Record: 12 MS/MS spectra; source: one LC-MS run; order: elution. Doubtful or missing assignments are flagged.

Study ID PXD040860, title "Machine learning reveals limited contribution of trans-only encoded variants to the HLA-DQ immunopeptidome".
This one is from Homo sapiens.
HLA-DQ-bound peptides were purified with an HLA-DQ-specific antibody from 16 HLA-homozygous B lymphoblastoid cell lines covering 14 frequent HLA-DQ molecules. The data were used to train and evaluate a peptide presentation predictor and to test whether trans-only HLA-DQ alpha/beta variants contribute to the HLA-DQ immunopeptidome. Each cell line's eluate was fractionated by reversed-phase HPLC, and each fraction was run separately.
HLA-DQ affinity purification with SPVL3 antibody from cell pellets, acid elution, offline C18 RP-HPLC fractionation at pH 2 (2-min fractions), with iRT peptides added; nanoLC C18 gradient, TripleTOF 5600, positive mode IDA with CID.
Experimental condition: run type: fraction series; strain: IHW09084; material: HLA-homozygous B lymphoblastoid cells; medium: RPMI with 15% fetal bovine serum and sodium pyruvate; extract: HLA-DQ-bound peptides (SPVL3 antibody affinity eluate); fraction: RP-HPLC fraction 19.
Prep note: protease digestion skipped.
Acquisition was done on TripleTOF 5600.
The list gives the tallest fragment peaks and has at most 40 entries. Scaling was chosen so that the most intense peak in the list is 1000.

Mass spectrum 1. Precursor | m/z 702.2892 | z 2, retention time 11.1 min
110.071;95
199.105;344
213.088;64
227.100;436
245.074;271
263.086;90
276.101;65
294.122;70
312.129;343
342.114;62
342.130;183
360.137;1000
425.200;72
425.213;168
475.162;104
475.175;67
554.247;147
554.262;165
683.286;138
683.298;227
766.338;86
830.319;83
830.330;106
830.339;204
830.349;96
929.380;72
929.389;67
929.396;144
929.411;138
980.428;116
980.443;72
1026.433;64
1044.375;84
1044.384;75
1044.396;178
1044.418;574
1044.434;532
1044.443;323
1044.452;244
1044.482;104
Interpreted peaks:
110.071,imm(H)
199.105,int(PE-CO)
213.088,int(DP)
227.100,int(PE)
245.074,y2-H2O
263.086,y2
294.122,b3-H2O
312.129,b3
342.130,y3-H2O
360.137,y3
425.213,b4
475.162,y4
554.262,b5
683.298,b6
766.338,b7-CH4SO
830.339,b7
929.396,b8
980.428,b9-CH4SO
1026.433,b9-H2O
1044.434,b9
Best match: SSHLEEM(ox)VDPED, 0.99
Precursor mass error: +5.7 ppm
Explained intensity: 63%
Backbone bonds with an ion: 8 of 11
Protein: Interferon alpha/beta receptor 2 (IFNAR2, P48551)
Neutral mass: 1402.564 Da

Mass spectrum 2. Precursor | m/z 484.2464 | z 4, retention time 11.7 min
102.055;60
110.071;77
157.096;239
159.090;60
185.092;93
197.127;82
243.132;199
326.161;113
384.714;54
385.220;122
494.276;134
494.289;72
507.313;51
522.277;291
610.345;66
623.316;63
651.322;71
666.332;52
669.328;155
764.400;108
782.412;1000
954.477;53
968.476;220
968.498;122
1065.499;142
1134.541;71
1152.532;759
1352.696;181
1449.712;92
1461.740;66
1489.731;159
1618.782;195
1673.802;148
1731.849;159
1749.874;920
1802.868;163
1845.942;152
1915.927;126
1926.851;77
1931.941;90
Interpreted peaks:
102.055,imm(E)
110.071,imm(H)
157.096,a2
159.090,imm(W)
185.092,b2
243.132,y2-H2O
326.161,y5-H2O²⁺
385.220,int(DIR)
522.277,int(IRDH)
651.322,y5-H2O
669.328,y5
764.400,y6-H2O
782.412,y6
954.477,y8
1134.541,b11-H2O
1152.532,b11
1673.802,b15
1731.849,y15-H2O
1749.874,y15
1802.868,b16
Best match: SPPRKNGGWGDIRDHEL, 0.90
Precursor mass error: +0.5 ppm
Explained intensity: 69%
Backbone bonds with an ion: 6 of 16
Protein: Alpha-1,6-mannosyl-glycoprotein 2-beta-N-acetylglucosaminyltransferase (MGAT2, Q10469)
Neutral mass: 1932.956 Da

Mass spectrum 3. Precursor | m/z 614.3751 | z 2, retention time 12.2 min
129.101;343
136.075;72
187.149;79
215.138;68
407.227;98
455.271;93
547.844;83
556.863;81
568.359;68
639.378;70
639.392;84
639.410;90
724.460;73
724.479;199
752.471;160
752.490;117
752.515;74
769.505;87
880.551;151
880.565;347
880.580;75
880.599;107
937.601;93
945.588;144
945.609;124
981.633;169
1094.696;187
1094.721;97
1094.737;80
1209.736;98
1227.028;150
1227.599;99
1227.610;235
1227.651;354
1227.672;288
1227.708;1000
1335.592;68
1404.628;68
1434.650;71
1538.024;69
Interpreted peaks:
455.271,b4
568.359,b5
639.392,b6
724.479,a7
752.471,b7
880.580,b8
981.633,b9
1094.696,b10
Best match: (ac)-AGRKLALKTID, 0.80; AGRK(ac)LALKTID, 0.10
Protein: ATP synthase peripheral stalk subunit d, mitochondrial (ATP5PD, O75947)
Neutral mass: 1226.736 Da

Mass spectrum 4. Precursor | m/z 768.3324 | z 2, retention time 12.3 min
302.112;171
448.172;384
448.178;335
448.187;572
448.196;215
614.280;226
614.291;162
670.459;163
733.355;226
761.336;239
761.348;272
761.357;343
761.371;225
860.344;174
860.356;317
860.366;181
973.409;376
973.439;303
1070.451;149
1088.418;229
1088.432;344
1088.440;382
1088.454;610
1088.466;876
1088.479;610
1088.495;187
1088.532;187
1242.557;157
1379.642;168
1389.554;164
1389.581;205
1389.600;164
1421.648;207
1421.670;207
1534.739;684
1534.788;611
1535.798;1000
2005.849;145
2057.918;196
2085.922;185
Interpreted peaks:
448.187,y4
614.291,b5
761.357,b6
973.439,b8
1070.451,b9-H2O
1088.466,b9
1389.581,b12
Best match: IDNRDFPDDPGM(ox)Q, 0.98
Precursor mass error: +9.4 ppm
Explained intensity: 21%
Backbone bonds with an ion: 5 of 12
Protein: N-acetylglucosaminyl-phosphatidylinositol de-N-acetylase (PIGL, Q9Y2B2)
Neutral mass: 1534.650 Da

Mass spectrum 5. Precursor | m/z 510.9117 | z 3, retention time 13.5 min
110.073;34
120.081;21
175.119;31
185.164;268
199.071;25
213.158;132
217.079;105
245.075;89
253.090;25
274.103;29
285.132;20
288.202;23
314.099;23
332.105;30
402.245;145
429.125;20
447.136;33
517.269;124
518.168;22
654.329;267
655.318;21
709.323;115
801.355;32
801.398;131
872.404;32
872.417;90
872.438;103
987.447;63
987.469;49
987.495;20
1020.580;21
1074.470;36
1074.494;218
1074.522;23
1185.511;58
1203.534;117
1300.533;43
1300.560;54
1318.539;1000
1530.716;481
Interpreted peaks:
110.073,imm(H)
120.081,imm(F)
175.119,y1
185.164,a2
213.158,b2
245.075,int(DE)
253.090,int(HD)
274.103,int(SDA)
285.132,int(FH)
288.202,y2
314.099,int(DES-H2O)
332.105,int(DES)
402.245,y3
447.136,int(DESD)
517.269,y4
654.329,y5
709.323,y12²⁺
801.398,y6
872.438,y7
987.469,y8
1074.494,y9
1185.511,y10-H2O
1203.534,y10
1300.560,y11-H2O
1530.716,p
Best match: LVDESDAFHDNLR, 0.99
Precursor mass error: +1.5 ppm
Explained intensity: 63%
Backbone bonds with an ion: 12 of 12
Protein: Serglycin (SRGN, P10124)
Neutral mass: 1529.713 Da

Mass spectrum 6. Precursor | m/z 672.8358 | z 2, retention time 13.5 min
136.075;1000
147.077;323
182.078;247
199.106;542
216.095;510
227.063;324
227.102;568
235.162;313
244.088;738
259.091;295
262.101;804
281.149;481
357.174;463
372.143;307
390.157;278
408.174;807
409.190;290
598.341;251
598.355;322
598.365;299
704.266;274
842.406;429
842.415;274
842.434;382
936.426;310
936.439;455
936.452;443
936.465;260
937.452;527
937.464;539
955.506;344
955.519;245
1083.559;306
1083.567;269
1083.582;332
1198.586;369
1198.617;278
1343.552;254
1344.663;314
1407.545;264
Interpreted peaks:
147.077,y1
244.088,y2-H2O
262.101,y2
357.174,int(IDQ)
390.157,y3
598.355,b5
842.434,b7
955.506,b8
1083.567,b9
1198.586,b10
1344.663,p
Best match: KIDQIEDLQDQ, 0.90
Precursor mass error: +0.1 ppm
Explained intensity: 29%
Backbone bonds with an ion: 5 of 10
Protein: Charged multivesicular body protein 5 (CHMP5, Q9NZZ3)
Neutral mass: 1343.657 Da

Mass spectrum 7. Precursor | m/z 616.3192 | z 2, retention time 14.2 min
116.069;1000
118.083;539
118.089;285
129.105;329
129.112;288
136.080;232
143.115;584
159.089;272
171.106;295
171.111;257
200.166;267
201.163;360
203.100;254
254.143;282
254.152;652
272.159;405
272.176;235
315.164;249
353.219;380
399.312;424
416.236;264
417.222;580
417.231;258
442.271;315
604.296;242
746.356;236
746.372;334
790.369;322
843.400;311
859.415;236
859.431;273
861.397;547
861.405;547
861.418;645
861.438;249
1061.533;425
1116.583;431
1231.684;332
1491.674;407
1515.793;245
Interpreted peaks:
116.069,y1
143.115,a2
159.089,imm(W)
171.111,b2
203.100,y2
254.152,b3-H2O
272.159,b3
315.164,int(KAD)
353.219,b4-H2O
442.271,b5
604.296,y6
790.369,y7
843.400,y8-H2O
861.405,y8
1061.533,y10
1116.583,b11
Best match: AVTVAWKADSSP, 0.98
Precursor mass error: -0.5 ppm
Explained intensity: 45%
Backbone bonds with an ion: 7 of 11
Neutral mass: 1230.624 Da

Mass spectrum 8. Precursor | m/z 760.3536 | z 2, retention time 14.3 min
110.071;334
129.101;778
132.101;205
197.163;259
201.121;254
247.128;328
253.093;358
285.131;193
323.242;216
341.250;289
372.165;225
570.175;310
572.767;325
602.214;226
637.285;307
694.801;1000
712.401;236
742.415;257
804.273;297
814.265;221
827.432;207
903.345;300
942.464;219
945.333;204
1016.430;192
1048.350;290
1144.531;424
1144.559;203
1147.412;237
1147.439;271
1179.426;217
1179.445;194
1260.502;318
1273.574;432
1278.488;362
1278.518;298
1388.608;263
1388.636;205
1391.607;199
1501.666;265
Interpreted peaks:
110.071,imm(H)
132.101,y1
247.128,y2
253.093,int(HD)
323.242,b3-H2O
341.250,b3
372.165,int(SFH)
572.767,b10²⁺
637.285,b11²⁺
694.801,b12²⁺
712.401,b6
827.432,b7
942.464,b8
945.333,y8
1144.531,b10
1179.445,y10
1260.502,y11-H2O
1273.574,b11
1278.518,y11
1388.608,b12
1391.607,y12
Best match: KLVSFHDDSDEDL, 0.99
Precursor mass error: +5.8 ppm
Explained intensity: 55%
Backbone bonds with an ion: 10 of 12
Protein: Cation-independent mannose-6-phosphate receptor (IGF2R, P11717)
Neutral mass: 1518.693 Da

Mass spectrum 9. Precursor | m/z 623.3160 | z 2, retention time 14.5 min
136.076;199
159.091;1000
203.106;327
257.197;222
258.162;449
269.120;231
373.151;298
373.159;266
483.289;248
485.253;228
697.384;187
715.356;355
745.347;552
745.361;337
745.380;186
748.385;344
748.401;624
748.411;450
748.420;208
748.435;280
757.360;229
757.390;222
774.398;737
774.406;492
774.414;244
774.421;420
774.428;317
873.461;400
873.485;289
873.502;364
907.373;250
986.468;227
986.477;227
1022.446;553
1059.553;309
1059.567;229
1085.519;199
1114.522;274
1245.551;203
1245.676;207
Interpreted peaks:
159.091,imm(W)
373.151,b3
757.360,b6
757.390,y6-NH3
774.414,y6
873.485,y7
986.468,b8
1059.553,y8
1114.522,b9
Best match: GEWVERTQQL, 0.95
Precursor mass error: +2.0 ppm
Explained intensity: 23%
Backbone bonds with an ion: 6 of 9
Protein: Midasin (MDN1, Q9NU22)
Neutral mass: 1244.617 Da

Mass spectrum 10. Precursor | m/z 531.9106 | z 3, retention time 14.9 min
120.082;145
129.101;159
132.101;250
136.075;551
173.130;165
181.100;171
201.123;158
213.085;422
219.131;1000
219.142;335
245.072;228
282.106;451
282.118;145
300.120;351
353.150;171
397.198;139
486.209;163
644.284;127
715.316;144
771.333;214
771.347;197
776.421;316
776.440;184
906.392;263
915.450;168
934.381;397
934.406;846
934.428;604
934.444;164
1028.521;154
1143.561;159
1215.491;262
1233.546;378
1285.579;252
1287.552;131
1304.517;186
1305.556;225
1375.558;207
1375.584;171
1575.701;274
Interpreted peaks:
132.101,y1
136.075,imm(Y)
201.123,y2-H2O
219.131,y2
282.106,int(PDS-H2O)
300.120,int(PDS)
486.209,b4
771.347,b7
934.406,b8
1215.491,b11-H2O
1287.552,b12-NH3
1375.584,b13
Best match: YQGHVEGYPDSAASL, 0.90
Precursor mass error: -0.5 ppm
Explained intensity: 41%
Backbone bonds with an ion: 5 of 14
Protein: Disintegrin and metalloproteinase domain-containing protein 8 (ADAM8, P78325)
Neutral mass: 1592.710 Da

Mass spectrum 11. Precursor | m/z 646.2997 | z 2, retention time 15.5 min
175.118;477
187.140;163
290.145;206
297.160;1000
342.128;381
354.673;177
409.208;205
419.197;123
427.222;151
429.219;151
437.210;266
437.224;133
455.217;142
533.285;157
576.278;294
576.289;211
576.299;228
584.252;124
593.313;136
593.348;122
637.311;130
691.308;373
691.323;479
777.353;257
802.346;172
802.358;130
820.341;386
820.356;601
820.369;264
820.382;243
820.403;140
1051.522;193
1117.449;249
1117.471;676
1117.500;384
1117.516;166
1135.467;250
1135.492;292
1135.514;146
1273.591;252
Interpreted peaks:
342.128,b3
354.673,y6²⁺
419.197,y7²⁺
455.217,b4
584.252,b5
637.311,y5
691.323,y6-NH3
802.358,b7
820.369,y7-NH3
1051.522,y9
Best match: (pyro)-QETLEAFVKED, 0.45; anything else, 0.55
Neutral mass: 1290.585 Da

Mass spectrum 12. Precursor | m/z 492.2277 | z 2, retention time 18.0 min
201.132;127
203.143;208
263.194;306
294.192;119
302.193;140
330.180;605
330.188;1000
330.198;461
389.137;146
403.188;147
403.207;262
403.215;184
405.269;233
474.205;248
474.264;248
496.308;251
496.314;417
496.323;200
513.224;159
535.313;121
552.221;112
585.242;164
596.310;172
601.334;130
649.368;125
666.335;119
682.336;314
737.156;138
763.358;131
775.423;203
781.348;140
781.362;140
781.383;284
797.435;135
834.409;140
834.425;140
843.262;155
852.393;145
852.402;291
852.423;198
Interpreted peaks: none made
Best match: no peptide assigned
Neutral mass: 982.441 Da